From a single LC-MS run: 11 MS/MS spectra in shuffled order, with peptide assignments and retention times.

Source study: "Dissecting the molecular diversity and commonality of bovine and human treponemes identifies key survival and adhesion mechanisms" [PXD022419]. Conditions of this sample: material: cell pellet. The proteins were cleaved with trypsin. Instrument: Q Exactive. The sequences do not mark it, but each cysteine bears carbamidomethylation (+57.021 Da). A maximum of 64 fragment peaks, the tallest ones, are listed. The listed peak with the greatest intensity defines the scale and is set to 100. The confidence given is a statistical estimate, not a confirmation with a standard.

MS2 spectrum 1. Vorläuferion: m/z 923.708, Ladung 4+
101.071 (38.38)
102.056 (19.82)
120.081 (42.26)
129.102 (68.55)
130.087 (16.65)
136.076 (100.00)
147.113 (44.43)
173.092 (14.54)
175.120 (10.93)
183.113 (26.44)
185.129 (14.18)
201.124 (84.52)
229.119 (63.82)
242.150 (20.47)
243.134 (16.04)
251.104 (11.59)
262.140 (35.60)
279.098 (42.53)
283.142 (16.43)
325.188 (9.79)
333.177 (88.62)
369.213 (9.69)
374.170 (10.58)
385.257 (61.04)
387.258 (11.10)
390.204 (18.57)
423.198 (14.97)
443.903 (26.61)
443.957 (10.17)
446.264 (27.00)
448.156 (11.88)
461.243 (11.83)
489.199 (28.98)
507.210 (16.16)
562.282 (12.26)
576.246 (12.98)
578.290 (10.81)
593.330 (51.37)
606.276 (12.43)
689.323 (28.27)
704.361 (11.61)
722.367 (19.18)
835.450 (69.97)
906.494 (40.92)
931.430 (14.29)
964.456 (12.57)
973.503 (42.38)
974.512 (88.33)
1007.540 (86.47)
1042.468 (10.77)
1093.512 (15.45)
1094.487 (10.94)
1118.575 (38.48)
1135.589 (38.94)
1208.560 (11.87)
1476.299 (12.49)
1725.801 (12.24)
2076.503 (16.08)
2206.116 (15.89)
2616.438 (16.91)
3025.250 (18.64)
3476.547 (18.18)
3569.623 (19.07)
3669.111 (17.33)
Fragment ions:
147.113  y1
262.140  y2
333.177  y3
446.264  y4
593.330  y5
722.367  y6
835.450  y7
906.494  y8
1007.540  y9
1135.589  y10
229.119  b2
507.210  b4
606.276  b5
964.456  b8
1093.512  b9
129.102  y1-18
130.087  y1-17
704.361  y6-18
1118.575  y10-17
374.170  b3-18
489.199  b4-18
689.323  b6-18
102.056  a1
201.124  a2
173.092  internal TA
185.129  internal AL
242.150  internal QI
243.134  internal IE
251.104  internal YD-28
279.098  internal YD
390.204  internal LEF
461.243  internal ALEF
101.071  imm Q
120.081  imm F
136.076  imm Y
Interpretation: EVYDVTKEEYEQIEKDCTALLQTALEFIADK
Match confidence: confident
Could also be: none found
RT (min): 95.7

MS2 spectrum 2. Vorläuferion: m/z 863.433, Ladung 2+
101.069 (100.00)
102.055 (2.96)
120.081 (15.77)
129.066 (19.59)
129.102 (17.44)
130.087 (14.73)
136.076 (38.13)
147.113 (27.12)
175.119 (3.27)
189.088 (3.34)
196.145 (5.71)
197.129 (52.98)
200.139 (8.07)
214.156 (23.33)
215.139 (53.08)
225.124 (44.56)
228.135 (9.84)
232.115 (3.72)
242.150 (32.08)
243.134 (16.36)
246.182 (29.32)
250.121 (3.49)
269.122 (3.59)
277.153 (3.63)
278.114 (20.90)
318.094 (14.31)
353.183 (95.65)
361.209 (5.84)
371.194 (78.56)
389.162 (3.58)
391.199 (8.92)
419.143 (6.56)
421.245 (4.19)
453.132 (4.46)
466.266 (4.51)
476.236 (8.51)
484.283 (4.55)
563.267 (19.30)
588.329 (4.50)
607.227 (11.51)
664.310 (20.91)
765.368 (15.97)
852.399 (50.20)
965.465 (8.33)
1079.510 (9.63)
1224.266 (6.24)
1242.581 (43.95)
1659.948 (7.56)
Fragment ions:
147.113  y1
246.182  y2
361.209  y3
476.236  y4
563.267  y5
664.310  y6
765.368  y7
852.399  y8
965.465  y9
1079.510  y10
1242.581  y11
243.134  b2
371.194  b3
484.283  b4
129.102  y1-18
130.087  y1-17
225.124  b2-18
353.183  b3-18
466.266  b4-18
102.055  a1
215.139  a2
189.088  internal ST
200.139  internal NL-28
214.156  internal LQ-28
228.135  internal NL
242.150  internal LQ
250.121  internal YN-28
277.153  internal IY
278.114  internal YN
318.094  internal SDD
391.199  internal IYN
419.143  internal TSDD
136.076  imm Y
Interpretation: ELQIYNLSTTSDDVK
Match confidence: confident
Could also be: none found
RT (min): 52.5

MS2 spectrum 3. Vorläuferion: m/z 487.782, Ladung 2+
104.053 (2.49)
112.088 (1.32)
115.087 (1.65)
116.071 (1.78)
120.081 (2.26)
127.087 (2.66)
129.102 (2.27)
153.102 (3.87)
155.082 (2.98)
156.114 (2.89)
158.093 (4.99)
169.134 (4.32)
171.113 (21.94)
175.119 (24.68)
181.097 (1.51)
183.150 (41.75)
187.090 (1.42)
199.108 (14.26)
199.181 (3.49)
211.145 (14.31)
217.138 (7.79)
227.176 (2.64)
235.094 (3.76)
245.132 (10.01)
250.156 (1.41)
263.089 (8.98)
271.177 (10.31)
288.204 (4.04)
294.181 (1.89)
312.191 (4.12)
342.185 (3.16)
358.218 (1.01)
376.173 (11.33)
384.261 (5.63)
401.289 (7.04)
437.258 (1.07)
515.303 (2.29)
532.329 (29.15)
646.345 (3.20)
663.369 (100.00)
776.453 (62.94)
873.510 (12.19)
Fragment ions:
175.119  y1
288.204  y2
401.289  y3
532.329  y4
663.369  y5
776.453  y6
873.510  y7
437.258  y7^2+
199.108  b2
312.191  b3
158.093  y1-17
271.177  y2-17
384.261  y3-17
515.303  y4-17
646.345  y5-17
181.097  b2-18
294.181  b3-18
171.113  a2
183.150  internal PI-28
199.181  internal LL-28
211.145  internal PI
217.138  internal IM-28
227.176  internal LL
235.094  internal MM-28
245.132  internal IM
263.089  internal MM
342.185  internal PIM
358.218  internal MLL
376.173  internal IMM
104.053  imm M
112.088  imm R-17
Interpretation: TPIMMLLR
Match confidence: confident
Could also be: none found
RT (min): 60.0

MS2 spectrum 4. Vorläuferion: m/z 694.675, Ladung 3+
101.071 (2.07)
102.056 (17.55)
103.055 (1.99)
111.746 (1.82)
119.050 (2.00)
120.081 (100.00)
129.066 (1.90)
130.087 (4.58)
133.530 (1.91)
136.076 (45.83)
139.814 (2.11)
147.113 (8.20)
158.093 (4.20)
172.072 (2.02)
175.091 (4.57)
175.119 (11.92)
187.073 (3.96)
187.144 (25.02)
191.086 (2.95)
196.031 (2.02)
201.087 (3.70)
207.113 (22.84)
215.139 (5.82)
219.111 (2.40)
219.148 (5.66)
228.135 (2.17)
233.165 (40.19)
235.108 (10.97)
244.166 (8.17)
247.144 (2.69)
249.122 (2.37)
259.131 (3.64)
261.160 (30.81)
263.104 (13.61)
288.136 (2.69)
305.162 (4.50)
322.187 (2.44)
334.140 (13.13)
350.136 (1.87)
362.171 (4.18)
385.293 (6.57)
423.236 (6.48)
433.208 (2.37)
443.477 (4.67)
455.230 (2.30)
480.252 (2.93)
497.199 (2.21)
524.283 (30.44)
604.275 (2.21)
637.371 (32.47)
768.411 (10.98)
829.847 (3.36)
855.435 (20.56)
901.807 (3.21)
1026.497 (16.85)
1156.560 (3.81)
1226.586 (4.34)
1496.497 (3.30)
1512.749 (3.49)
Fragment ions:
175.119  y1
322.187  y2
423.236  y3
524.283  y4
637.371  y5
768.411  y6
855.435  y7
1026.497  y9
1226.586  y11
261.160  b2
158.093  y1-17
305.162  y2-17
233.165  a2
172.072  internal GN
187.073  internal DA
187.144  internal LT-28
201.087  internal AE
207.113  internal AY-28
215.139  internal LT
219.148  internal VF-28
235.108  internal AY
247.144  internal VF
249.122  internal TF
263.104  internal FD
334.140  internal FDA
350.136  internal DAY
362.171  internal VFD
433.208  internal VFDA
102.056  imm E
120.081  imm F
136.076  imm Y
Interpretation: FLVFDAYAEGNSMLTTFR
Match confidence: confident
Could also be: none found
RT (min): 78.8

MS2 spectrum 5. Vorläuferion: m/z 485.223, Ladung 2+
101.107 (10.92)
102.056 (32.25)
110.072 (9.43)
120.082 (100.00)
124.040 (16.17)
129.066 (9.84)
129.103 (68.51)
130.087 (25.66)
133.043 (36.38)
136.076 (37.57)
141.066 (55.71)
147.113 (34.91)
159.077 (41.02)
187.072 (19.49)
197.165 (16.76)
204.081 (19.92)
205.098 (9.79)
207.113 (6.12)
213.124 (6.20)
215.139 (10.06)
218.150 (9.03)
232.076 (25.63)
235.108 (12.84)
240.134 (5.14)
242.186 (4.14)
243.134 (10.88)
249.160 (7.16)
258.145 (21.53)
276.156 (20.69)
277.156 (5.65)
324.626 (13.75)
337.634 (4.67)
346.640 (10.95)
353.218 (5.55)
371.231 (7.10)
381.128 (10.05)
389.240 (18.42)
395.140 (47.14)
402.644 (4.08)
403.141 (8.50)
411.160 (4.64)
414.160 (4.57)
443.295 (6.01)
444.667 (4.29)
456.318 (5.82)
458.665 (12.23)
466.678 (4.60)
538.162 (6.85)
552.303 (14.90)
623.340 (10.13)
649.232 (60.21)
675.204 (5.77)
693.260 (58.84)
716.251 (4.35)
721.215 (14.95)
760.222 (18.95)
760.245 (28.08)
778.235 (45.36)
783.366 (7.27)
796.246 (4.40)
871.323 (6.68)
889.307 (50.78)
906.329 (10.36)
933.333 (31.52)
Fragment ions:
147.113  y1
276.156  y2
389.240  y3
552.303  y4
623.340  y5
783.366  y6
187.072  b2
129.103  y1-18
130.087  y1-17
258.145  y2-18
371.231  y3-18
159.077  a2
395.140  internal CAY
101.107  imm K
102.056  imm E
133.043  imm C(cam)
136.076  imm Y
Interpretation: GECAYLEK
Match confidence: confident
Could also be: none found
RT (min): 26.4

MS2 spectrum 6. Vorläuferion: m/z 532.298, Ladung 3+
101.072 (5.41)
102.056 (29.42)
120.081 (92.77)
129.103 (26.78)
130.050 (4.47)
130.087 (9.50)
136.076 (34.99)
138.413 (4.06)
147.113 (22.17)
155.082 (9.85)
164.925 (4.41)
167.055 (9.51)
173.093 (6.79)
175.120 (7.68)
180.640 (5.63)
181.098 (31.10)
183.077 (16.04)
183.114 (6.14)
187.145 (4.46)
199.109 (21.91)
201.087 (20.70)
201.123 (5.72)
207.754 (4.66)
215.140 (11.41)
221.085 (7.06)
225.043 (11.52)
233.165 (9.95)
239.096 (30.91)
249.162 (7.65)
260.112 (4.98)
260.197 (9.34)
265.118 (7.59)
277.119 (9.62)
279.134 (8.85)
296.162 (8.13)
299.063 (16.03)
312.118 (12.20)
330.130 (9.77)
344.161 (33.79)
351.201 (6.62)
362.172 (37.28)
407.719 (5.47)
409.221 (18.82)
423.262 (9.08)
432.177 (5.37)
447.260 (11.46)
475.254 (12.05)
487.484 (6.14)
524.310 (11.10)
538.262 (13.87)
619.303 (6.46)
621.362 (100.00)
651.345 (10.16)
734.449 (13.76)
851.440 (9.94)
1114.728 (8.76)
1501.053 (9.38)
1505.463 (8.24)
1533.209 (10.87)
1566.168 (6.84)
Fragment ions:
147.113  y1
260.197  y2
423.262  y3
524.310  y4
621.362  y5
734.449  y6
201.087  b2
330.130  b3
129.103  y1-18
130.087  y1-17
183.077  b2-18
312.118  b3-18
102.056  a1
173.093  a2
181.098  internal PT-18
183.114  internal IS-18
199.109  internal PT
201.123  internal IS
265.118  internal TY
277.119  internal EF
344.161  internal PTY-18
362.172  internal PTY
475.254  internal LPTY
120.081  imm F
136.076  imm Y
Interpretation: EAEFISAILPTYIK
Match confidence: confident
Could also be: none found
RT (min): 72.6

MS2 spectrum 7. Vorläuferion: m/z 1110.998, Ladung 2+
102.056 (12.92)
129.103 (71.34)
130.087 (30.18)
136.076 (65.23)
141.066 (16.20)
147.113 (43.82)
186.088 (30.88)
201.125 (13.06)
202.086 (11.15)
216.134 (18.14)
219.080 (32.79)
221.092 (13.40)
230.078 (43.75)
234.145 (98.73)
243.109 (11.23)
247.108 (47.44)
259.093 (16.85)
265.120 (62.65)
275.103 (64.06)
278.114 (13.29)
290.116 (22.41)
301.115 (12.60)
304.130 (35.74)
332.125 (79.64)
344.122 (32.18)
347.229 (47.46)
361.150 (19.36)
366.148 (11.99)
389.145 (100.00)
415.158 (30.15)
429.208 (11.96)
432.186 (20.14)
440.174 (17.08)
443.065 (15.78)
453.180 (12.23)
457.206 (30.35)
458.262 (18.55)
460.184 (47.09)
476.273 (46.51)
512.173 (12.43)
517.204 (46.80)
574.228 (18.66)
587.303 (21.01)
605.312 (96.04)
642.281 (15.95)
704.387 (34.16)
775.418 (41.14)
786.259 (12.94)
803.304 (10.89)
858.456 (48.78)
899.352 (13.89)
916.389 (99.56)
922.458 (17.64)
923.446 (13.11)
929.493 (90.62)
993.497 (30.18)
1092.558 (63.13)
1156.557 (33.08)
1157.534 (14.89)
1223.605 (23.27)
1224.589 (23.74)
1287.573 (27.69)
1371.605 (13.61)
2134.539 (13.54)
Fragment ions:
147.113  y1
234.145  y2
347.229  y3
476.273  y4
605.312  y5
704.387  y6
775.418  y7
922.458  y8
993.497  y9
1156.557  y10
129.103  y1-18
130.087  y1-17
216.134  y2-18
458.262  y4-18
587.303  y5-18
858.456  y8-64
929.493  y9-64
1092.558  y10-64
1223.605  y11-64
275.103  b2-18
332.125  b3-18
389.145  b4-18
460.184  b5-18
517.204  b6-18
574.228  b7-18
803.304  b9-18
916.389  b10-18
102.056  a1
265.120  a2
186.088  internal GGA
201.125  internal LS
219.080  internal AM(ox)
221.092  internal YG
230.078  internal DN
243.109  internal GGAG
259.093  internal EE
278.114  internal YGG
290.116  internal AM(ox)A
301.115  internal AGGD
344.122  internal GGDN
366.148  internal MYA
453.180  internal YAM(ox)A
136.076  imm Y
Interpretation: EYGGAGGDNLMYAM(ox)AVEELSK
Match confidence: confident
Could also be: none found
RT (min): 64.8

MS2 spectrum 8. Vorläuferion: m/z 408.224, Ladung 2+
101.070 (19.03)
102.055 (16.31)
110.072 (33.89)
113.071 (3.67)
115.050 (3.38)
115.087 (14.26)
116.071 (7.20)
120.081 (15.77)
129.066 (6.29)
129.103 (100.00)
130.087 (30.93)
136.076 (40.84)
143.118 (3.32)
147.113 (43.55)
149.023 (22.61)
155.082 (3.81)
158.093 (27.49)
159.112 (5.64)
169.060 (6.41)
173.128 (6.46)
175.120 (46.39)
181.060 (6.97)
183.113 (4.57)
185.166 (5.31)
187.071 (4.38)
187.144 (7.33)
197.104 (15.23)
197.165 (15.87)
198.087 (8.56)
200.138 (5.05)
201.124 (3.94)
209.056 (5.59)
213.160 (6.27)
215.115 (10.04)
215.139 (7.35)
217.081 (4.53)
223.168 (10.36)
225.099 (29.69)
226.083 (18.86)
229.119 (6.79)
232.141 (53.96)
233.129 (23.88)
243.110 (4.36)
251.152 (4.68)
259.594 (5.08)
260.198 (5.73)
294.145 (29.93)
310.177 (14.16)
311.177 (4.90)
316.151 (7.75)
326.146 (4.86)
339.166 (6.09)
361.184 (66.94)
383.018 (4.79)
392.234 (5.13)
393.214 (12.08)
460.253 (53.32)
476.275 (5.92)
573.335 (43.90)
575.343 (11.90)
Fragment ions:
175.120  y1
232.141  y2
361.184  y3
460.253  y4
573.335  y5
243.110  b2
158.093  y1-17
225.099  b2-18
226.083  b2-17
339.166  b3-17
101.070  a1
215.115  a2
102.055  imm E
Interpretation: QNLVEGR
Match confidence: confident
Could also be: none found
RT (min): 21.4

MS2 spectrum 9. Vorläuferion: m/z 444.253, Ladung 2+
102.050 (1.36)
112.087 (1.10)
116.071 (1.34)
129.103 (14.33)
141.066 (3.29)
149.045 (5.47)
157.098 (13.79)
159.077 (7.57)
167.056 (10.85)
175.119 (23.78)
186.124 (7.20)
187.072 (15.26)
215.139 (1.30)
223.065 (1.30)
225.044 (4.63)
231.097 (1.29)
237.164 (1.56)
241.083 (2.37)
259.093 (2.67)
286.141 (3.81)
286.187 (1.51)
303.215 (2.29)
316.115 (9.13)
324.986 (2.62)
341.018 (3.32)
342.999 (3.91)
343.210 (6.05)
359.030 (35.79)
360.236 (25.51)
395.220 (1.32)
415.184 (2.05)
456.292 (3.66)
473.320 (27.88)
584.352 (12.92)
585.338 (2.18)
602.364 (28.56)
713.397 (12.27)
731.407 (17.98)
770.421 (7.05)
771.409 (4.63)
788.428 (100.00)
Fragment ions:
175.119  y1
303.215  y2
360.236  y3
473.320  y4
237.164  y4^2+
602.364  y5
731.407  y6
788.428  y7
157.098  b2
286.141  b3
415.184  b4
286.187  y2-17
343.210  y3-17
456.292  y4-17
584.352  y5-18
585.338  y5-17
713.397  y6-18
770.421  y7-18
771.409  y7-17
129.103  a2
159.077  internal GE-28
186.124  internal GK
187.072  internal GE
231.097  internal EE-28
241.083  internal EE-18
259.093  internal EE
316.115  internal GEE
112.087  imm R-17
Interpretation: VGEEIGKR
Match confidence: confident
Could also be: none found
RT (min): 16.6

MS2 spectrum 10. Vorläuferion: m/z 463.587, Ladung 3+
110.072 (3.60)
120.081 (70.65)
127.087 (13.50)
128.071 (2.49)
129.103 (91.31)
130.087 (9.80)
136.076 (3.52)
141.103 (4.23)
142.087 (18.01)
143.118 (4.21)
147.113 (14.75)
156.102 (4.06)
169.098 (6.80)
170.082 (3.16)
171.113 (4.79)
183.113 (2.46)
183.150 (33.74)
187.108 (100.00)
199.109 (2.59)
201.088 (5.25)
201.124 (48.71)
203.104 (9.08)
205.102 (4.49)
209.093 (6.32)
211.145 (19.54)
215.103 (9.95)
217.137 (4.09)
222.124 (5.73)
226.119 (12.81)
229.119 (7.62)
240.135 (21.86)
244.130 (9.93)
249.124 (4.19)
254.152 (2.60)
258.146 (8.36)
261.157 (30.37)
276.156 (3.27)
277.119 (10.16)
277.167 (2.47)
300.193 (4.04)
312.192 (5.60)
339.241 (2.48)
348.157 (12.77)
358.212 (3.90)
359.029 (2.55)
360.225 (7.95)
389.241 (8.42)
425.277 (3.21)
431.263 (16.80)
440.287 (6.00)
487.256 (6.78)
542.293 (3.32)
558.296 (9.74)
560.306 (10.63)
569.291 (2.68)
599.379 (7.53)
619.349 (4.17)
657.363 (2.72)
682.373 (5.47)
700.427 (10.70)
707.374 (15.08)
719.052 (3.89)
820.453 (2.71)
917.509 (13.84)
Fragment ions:
147.113  y1
261.157  y2
360.225  y3
431.263  y4
560.306  y5
707.374  y6
820.453  y7
917.509  y8
215.103  b2
569.291  b5
682.373  b6
129.103  y1-18
130.087  y1-17
244.130  y2-17
542.293  y5-18
187.108  a2
143.118  internal AV-28
171.113  internal AV
183.150  internal PI-28
201.088  internal EA
201.124  internal VE-28
211.145  internal PI
229.119  internal VE
240.135  internal EK-18
249.124  internal FE-28
258.146  internal EK
277.119  internal FE
339.241  internal KPI
348.157  internal FEA
358.212  internal PIF
487.256  internal PIFE
558.296  internal PIFEA
657.363  internal PIFEAV
120.081  imm F
Interpretation: DVEKPIFEAVNK
Match confidence: confident
Could also be: none found
RT (min): 41.4

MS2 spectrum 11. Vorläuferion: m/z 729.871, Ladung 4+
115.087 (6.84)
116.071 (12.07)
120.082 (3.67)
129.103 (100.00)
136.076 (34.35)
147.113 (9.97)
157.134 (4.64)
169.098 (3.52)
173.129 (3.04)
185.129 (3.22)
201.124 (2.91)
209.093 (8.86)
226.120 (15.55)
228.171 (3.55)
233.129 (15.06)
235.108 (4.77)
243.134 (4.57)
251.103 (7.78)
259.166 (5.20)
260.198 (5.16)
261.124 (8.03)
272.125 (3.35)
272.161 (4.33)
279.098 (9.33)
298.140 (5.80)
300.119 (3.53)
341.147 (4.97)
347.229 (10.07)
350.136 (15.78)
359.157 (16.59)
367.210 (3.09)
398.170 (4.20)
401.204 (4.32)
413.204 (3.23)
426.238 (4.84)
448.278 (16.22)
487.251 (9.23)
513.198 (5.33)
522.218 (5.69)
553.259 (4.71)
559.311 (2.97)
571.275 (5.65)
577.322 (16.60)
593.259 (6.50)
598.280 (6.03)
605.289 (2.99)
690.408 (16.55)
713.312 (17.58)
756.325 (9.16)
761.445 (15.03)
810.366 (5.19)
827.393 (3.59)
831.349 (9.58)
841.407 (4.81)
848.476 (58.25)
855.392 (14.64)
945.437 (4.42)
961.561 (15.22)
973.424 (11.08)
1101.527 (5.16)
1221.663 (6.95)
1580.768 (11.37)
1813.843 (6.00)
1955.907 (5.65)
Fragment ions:
147.113  y1
260.198  y2
347.229  y3
448.278  y4
577.322  y5
690.408  y6
761.445  y7
848.476  y8
961.561  y9
359.157  b3
522.218  b4
593.259  b5
756.325  b6
855.392  b7
1580.768  b14
598.280  b16^3+
1955.907  b17
129.103  y1-18
559.311  y5-18
226.120  b2-18
341.147  b3-18
827.393  a7
157.134  internal AI-28
169.098  internal PA
173.129  internal IS-28
185.129  internal AI
201.124  internal IS
228.171  internal VK
233.129  internal PY-28
235.108  internal YA
243.134  internal IE
251.103  internal DY-28
261.124  internal PY
272.161  internal ISA
279.098  internal DY
298.140  internal PAE
350.136  internal DYA
398.170  internal YAY
401.204  internal SAIE
426.238  internal KPAE
513.198  internal DYAY
136.076  imm Y
Interpretation: DKDYAYVKPAEKGDDPYISAIETSIK
Match confidence: confident
Could also be: none found
RT (min): 52.0